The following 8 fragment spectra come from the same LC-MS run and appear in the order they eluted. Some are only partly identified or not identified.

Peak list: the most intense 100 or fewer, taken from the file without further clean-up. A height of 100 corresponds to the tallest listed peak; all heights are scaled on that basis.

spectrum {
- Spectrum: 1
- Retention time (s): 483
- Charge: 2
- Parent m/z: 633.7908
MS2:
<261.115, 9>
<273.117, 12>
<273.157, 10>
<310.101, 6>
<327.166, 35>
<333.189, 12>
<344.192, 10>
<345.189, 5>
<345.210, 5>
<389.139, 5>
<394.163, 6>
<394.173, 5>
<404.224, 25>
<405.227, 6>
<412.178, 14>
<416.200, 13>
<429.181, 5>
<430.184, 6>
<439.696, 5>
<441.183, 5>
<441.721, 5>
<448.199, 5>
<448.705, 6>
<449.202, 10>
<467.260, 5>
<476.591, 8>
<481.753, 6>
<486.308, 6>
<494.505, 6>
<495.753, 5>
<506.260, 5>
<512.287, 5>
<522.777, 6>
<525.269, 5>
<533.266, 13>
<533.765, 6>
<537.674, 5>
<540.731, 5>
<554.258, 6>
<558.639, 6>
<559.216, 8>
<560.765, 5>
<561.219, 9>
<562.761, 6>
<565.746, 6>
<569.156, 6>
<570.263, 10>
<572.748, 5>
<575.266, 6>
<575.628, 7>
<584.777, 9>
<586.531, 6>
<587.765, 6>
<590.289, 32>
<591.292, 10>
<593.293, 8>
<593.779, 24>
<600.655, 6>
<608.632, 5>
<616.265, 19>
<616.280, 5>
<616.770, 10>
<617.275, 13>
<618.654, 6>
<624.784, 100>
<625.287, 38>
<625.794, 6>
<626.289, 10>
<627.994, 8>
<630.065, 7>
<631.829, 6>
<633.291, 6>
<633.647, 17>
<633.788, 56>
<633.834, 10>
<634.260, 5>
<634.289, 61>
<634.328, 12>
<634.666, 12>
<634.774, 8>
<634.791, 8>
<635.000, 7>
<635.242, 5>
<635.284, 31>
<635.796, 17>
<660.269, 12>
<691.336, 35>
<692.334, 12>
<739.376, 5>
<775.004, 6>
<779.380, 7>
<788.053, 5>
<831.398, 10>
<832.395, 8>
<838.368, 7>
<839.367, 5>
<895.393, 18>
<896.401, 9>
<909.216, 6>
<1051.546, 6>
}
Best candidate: QSGVGM[+15.9949]TGEAGRT
Assignment confidence: very strong
Formula: C48H83N17O21S; Taxon: Cicer arietinum; Order not shown by the fragments: Q1-G3, G11-T13
Peaks accounted for:
* 333.189 = y3
* 404.224 = y4
* 533.266 = y5
* 590.289 = y6
* 691.336 = y7
* 838.368 = y8
* 895.393 = y9
* 448.199 = y9^2
* 273.117 = b3
* 831.398 = y9-CH4SO
* 416.200 = y9-CH4SO^2
* 412.178 = b5-NH3
* 559.216 = b6-NH3
* 660.269 = b7-NH3
* 565.746 = b12-NH3^2
* 624.784 = precursor-H2O^2
* 633.788 = precursor^2
* 405.227 = y4 isotope
* 448.705 = y9^2 isotope
* 591.292 = y6 isotope
* 625.287 = precursor-H2O^2 isotope
* 625.794 = precursor-H2O^2 2nd isotope
* 634.289 = precursor^2 isotope
* 692.334 = y7 isotope
* 832.395 = y9-CH4SO isotope
* 839.367 = y8 isotope
* 896.401 = y9 isotope

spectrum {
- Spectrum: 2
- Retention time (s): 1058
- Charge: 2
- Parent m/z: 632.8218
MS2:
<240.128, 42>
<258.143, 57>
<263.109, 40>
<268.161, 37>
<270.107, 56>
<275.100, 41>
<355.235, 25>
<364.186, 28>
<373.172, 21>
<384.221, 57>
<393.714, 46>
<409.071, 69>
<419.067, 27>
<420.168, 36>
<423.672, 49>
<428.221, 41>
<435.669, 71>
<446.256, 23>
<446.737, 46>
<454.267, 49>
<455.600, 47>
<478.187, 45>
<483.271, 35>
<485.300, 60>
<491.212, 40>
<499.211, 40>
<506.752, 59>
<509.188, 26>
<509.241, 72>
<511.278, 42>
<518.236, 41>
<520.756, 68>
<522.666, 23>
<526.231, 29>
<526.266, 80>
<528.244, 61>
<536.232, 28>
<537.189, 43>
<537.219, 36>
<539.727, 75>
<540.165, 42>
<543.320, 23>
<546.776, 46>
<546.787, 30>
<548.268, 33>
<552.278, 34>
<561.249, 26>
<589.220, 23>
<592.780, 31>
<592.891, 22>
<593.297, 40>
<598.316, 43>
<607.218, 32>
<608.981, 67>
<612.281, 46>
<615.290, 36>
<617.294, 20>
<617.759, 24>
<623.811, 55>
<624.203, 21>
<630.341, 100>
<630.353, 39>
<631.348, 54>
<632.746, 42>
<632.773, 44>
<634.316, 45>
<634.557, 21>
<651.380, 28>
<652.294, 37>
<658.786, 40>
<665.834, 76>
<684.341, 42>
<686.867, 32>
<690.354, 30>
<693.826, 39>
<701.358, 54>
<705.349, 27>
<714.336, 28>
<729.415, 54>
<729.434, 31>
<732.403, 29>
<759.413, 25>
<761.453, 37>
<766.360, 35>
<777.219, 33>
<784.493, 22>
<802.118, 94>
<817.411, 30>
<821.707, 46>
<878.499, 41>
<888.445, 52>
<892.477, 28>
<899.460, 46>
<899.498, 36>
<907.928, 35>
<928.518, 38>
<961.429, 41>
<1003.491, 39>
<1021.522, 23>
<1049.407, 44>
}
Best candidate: TAAEYVSPVAEK
Assignment confidence: strong
Formula: C56H89N13O20; Taxon: Cicer arietinum; Order not shown by the fragments: T1-A2, V9-K12
Peaks accounted for:
* 446.256 = y4
* 543.320 = y5
* 630.341 = y6
* 729.415 = y7
* 892.477 = y8
* 446.737 = y8^2
* 1021.522 = y9
* 546.787 = y10^2
* 373.172 = b4
* 536.232 = b5
* 258.143 = y2-H2O
* 1003.491 = y9-H2O
* 617.294 = b6-H2O
* 623.811 = precursor-H2O^2
* 631.348 = y6 isotope

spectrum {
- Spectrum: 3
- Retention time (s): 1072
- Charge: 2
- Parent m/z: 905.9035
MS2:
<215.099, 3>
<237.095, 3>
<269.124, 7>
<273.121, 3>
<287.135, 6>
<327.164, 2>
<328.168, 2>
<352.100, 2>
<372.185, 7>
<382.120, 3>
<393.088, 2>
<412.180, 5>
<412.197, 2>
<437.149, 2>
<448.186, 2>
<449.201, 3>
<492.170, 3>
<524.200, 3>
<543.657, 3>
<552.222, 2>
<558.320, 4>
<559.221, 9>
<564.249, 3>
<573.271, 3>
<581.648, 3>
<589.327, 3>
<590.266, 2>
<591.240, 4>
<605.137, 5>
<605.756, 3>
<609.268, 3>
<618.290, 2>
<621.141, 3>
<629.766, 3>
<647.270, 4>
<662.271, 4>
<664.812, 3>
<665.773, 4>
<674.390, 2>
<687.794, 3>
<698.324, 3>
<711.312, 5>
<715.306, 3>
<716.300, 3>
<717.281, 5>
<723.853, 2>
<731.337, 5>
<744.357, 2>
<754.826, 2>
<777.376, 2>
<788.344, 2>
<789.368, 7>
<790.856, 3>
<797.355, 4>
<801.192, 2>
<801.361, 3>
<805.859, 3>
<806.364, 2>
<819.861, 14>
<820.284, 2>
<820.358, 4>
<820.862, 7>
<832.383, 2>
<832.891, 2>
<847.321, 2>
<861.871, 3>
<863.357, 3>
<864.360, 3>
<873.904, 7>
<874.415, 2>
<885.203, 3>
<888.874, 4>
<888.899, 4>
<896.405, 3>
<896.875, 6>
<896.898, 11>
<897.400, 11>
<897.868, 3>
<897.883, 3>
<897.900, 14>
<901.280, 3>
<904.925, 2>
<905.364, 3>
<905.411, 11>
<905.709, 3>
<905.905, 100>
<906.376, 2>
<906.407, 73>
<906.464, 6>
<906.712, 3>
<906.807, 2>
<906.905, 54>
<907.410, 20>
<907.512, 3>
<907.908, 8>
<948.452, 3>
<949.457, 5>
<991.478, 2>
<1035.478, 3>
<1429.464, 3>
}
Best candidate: QSGVGM[+15.9949]TGEAGRTFENPG
Assignment confidence: weak
Peaks accounted for:
* 287.135 = y3
* 948.452 = y9
* 618.290 = y12^2
* 273.121 = b3
* 372.185 = b4
* 863.357 = b9
* 698.324 = b14^2
* 819.861 = b16^2
* 269.124 = y3-H2O
* 647.270 = y6-NH3
* 711.312 = y14-H2O^2
* 789.368 = y16-H2O^2
* 412.180 = b5-NH3
* 559.221 = b6-NH3
* 716.300 = b8-H2O
* 717.281 = b8-NH3
* 873.904 = precursor-CH4SO^2
* 896.898 = precursor-H2O^2
* 905.905 = precursor^2
* 820.358 = b16^2 isotope
* 820.862 = b16^2 2nd isotope
* 864.360 = b9 isotope
* 897.400 = precursor-H2O^2 isotope
* 897.900 = precursor-H2O^2 2nd isotope
* 906.407 = precursor^2 isotope

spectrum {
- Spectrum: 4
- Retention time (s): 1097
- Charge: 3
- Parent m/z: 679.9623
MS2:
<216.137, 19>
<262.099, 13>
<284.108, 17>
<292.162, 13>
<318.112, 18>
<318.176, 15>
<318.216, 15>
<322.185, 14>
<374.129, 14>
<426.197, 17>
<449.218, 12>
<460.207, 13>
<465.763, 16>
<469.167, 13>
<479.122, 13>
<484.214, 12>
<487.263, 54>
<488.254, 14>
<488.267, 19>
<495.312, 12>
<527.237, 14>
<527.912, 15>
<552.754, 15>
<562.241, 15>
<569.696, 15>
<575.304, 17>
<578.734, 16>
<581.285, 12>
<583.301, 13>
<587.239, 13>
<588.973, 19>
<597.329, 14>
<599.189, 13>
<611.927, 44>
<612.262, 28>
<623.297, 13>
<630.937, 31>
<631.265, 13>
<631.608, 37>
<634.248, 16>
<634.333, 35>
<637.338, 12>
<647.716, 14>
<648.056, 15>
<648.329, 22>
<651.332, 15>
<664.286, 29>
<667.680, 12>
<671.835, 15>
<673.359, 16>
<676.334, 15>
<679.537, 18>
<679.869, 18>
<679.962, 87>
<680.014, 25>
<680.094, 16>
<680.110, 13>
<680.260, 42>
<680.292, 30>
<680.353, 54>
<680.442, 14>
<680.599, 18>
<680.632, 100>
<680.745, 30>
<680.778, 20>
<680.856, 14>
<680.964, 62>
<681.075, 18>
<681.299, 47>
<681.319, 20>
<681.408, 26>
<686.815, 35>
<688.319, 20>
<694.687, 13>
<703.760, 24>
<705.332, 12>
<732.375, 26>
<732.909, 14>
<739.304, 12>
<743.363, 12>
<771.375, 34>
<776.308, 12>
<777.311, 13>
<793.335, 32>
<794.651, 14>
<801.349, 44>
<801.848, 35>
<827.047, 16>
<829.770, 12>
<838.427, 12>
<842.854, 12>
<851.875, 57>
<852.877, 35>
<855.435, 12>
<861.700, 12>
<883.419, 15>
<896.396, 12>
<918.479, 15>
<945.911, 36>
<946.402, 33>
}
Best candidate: FGMTNDDQDKDHFPTNR
Assignment confidence: strong
Formula: C85H124N26O31S; Taxon: Cicer arietinum; Order not shown by the fragments: G2-M3, N5-D6, D7-D11, P14-R17
Peaks accounted for:
* 487.263 = y4
* 634.333 = y5
* 686.815 = y11^2
* 801.349 = y13^2
* 851.875 = y14^2
* 945.911 = y16^2
* 630.937 = y16^3
* 634.248 = b11^2
* 776.308 = b13^2
* 679.962 = precursor^3
* 488.267 = y4 isotope
* 801.848 = y13^2 isotope

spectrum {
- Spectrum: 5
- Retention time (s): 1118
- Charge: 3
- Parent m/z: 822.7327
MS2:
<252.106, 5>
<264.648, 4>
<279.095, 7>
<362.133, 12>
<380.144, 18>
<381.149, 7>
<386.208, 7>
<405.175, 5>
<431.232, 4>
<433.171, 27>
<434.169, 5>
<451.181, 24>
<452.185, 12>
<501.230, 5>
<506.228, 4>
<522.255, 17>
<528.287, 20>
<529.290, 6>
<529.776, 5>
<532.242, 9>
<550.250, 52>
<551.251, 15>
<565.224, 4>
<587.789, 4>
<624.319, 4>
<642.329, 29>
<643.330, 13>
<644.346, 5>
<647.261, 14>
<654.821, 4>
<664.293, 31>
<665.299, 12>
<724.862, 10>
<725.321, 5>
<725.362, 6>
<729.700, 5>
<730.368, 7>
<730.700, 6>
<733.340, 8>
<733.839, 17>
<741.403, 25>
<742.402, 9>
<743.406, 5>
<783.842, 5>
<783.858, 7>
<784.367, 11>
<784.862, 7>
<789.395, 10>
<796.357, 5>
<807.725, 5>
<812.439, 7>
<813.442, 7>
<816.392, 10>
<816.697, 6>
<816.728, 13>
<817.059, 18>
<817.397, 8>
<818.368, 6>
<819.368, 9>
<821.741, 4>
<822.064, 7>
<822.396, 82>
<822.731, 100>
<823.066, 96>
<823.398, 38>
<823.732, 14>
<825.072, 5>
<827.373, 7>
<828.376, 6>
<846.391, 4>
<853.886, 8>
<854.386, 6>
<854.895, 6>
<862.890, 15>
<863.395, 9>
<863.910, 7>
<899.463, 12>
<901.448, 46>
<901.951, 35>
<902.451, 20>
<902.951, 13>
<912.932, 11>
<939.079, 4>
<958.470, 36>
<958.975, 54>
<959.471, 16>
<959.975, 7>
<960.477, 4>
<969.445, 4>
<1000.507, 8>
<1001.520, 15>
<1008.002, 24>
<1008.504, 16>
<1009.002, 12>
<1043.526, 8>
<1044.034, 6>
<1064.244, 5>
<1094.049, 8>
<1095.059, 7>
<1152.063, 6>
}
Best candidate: YDTAVNPQQRYETSAVNPQQR with an M+1 precursor
Assignment confidence: very strong
Formula: C104H161N33O37; Taxon: Cicer arietinum; Order not shown by the fragments: Y1-D2, P7-Q9, R10-E12, Q19-R21
Peaks accounted for:
* 431.232 = y3
* 528.287 = y4
* 264.648 = y4^2
* 642.329 = y5
* 741.403 = y6
* 812.439 = y7
* 899.463 = y8
* 1000.507 = y9
* 724.862 = y12^2
* 901.448 = y15^2
* 958.470 = y16^2
* 1008.002 = y17^2
* 1043.526 = y18^2
* 1094.049 = y19^2
* 729.700 = y19^3
* 279.095 = b2
* 380.144 = b3
* 451.181 = b4
* 550.250 = b5
* 664.293 = b6
* 733.340 = b12^2
* 783.858 = b13^2
* 827.373 = b14^2
* 862.890 = b15^2
* 969.445 = b17^2
* 362.133 = b3-H2O
* 433.171 = b4-H2O
* 532.242 = b5-H2O
* 647.261 = b6-NH3
* 818.368 = b14-H2O^2
* 853.886 = b15-H2O^2
* 522.255 = a5
* 816.392 = precursor-H2O^3
* 822.396 = precursor^3
* 381.149 = b3 isotope
* 452.185 = b4 isotope
* 529.290 = y4 isotope
* 551.251 = b5 isotope
* 643.330 = y5 isotope
* 665.299 = b6 isotope
* 725.362 = y12^2 isotope
* 733.839 = b12^2 isotope
* 742.402 = y6 isotope
* 743.406 = y6 2nd isotope
* 813.442 = y7 isotope
* 816.728 = precursor-H2O^3 isotope
* 817.059 = precursor-H2O^3 2nd isotope
* 817.397 = precursor-H2O^3 3rd isotope
* 822.731 = precursor^3 isotope
* 823.066 = precursor^3 2nd isotope
* 823.398 = precursor^3 3rd isotope
* 854.386 = b15-H2O^2 isotope
* 854.895 = b15-H2O^2 2nd isotope
* 863.395 = b15^2 isotope
* 901.951 = y15^2 isotope
* 902.451 = y15^2 2nd isotope
* 902.951 = y15^2 3rd isotope
* 958.975 = y16^2 isotope
* 959.471 = y16^2 2nd isotope
* 959.975 = y16^2 3rd isotope
* 1008.504 = y17^2 isotope
* 1009.002 = y17^2 2nd isotope
* 1044.034 = y18^2 isotope

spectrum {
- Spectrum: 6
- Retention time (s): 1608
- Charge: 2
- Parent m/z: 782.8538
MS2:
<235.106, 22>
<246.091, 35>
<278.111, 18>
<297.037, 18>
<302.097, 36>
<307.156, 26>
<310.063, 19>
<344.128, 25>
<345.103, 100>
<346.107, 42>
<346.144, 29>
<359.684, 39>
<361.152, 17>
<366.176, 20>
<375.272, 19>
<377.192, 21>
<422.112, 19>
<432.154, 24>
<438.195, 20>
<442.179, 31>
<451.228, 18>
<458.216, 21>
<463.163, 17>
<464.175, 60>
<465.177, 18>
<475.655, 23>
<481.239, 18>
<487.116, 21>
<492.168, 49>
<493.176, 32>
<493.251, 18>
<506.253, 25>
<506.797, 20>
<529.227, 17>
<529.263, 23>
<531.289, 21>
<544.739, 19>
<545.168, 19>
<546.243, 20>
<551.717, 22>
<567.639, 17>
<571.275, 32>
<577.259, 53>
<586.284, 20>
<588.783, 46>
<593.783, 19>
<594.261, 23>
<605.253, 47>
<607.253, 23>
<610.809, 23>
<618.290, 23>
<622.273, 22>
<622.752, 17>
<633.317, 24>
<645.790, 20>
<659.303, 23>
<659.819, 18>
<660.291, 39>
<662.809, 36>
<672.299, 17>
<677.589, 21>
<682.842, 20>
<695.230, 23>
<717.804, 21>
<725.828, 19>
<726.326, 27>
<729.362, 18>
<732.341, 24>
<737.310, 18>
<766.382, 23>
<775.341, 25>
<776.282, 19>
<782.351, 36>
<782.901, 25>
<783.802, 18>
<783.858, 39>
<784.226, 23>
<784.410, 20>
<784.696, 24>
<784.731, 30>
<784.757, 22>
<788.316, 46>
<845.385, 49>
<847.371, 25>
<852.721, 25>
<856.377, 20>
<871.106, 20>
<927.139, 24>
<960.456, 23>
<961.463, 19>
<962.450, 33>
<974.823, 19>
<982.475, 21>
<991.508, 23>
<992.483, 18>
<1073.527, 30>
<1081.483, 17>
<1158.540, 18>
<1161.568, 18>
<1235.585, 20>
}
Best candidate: DNDFISNKGGGVMNP
Assignment confidence: weak
Peaks accounted for:
* 361.152 = y3
* 960.456 = y10
* 1073.527 = y11
* 610.809 = y12^2
* 345.103 = b3
* 492.168 = b4
* 605.253 = b5
* 344.128 = y3-NH3
* 856.377 = y9-NH3
* 659.819 = y13-NH3^2
* 788.316 = b7-H2O
* 544.739 = b11-NH3^2
* 593.783 = b12-H2O^2
* 594.261 = b12-NH3^2
* 659.303 = b13-H2O^2
* 464.175 = a4
* 577.259 = a5
* 346.107 = b3 isotope
* 465.177 = a4 isotope
* 493.176 = b4 isotope
* 961.463 = y10 isotope

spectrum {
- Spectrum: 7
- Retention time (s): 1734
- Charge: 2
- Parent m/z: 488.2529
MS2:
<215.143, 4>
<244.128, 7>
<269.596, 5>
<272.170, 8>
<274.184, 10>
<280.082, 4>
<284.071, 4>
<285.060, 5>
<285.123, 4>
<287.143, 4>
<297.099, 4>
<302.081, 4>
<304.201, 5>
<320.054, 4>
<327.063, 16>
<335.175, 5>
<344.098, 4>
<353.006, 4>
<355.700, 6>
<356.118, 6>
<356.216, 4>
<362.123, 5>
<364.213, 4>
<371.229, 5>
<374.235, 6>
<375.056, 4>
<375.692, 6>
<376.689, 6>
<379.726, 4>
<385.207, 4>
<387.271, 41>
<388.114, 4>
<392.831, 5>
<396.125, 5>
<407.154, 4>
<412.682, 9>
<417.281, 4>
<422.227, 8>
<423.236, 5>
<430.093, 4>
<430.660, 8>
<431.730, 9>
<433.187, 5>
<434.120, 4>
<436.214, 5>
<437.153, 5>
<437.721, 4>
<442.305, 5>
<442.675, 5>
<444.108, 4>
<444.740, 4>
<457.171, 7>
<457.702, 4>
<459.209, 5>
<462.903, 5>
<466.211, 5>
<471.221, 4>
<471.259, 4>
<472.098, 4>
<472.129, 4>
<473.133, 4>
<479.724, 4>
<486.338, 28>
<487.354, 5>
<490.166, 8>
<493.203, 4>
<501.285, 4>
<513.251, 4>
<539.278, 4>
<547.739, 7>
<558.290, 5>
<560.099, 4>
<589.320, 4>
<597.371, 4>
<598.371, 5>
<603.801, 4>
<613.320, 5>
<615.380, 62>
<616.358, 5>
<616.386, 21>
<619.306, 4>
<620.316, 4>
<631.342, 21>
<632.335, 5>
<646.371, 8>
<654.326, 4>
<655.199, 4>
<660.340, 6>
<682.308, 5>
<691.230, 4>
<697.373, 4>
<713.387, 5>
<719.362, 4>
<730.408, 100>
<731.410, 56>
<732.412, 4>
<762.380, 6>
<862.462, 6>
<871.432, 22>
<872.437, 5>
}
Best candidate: NMDEVLRV
Assignment confidence: very strong
Formula: C40H70N12O14S; Order not shown by the fragments: N1-M2, R7-V8
Peaks accounted for:
* 274.184 = y2
* 387.271 = y3
* 486.338 = y4
* 615.380 = y5
* 730.408 = y6
* 597.371 = y5-H2O
* 713.387 = y6-NH3
* 422.227 = y7-H2O^2
* 616.386 = y5 isotope
* 731.410 = y6 isotope
* 732.412 = y6 2nd isotope

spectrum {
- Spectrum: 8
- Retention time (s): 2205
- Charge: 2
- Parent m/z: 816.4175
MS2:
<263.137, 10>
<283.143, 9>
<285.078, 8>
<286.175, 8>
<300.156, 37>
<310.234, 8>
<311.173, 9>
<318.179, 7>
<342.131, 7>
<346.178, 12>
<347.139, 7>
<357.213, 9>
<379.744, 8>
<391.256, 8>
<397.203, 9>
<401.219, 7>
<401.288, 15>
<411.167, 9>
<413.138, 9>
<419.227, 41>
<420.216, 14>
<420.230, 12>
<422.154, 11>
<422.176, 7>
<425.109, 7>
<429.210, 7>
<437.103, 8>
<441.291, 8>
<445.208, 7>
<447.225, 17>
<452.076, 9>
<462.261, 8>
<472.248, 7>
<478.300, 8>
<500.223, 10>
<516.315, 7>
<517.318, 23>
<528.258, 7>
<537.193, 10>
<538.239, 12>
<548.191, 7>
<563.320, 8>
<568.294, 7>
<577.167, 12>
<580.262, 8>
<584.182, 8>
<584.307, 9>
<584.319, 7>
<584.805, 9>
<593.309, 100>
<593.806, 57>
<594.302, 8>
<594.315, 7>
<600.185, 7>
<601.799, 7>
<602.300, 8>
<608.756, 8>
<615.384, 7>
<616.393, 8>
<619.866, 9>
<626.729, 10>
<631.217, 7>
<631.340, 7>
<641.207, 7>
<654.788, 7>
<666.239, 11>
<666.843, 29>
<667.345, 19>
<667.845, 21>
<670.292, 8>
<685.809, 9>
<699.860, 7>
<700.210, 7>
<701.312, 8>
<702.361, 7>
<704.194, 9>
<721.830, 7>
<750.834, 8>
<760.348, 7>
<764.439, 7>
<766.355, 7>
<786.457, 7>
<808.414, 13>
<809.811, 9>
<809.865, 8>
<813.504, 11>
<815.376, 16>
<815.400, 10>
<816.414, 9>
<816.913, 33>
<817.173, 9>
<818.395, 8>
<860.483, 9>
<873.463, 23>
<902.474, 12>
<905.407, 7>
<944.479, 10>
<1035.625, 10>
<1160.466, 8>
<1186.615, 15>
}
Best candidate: EVAFPGSAEEVDRLL
Assignment confidence: very strong
Formula: C72H114N18O25; Order not shown by the fragments: E1-V2, P5-A8, R13-L15
Peaks accounted for:
* 401.288 = y3
* 516.315 = y4
* 615.384 = y5
* 873.463 = y7
* 593.309 = y11^2
* 666.843 = y12^2
* 702.361 = y13^2
* 300.156 = b3
* 447.225 = b4
* 584.307 = y11-H2O^2
* 429.210 = b4-H2O
* 685.809 = b13-NH3^2
* 419.227 = a4
* 816.414 = precursor^2
* 318.179 = internal VAF
* 420.230 = a4 isotope
* 584.805 = y11-H2O^2 isotope
* 593.806 = y11^2 isotope
* 667.345 = y12^2 isotope
* 667.845 = y12^2 2nd isotope

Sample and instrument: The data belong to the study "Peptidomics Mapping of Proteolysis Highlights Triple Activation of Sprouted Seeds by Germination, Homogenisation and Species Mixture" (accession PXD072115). Spectra from timsTOF Pro.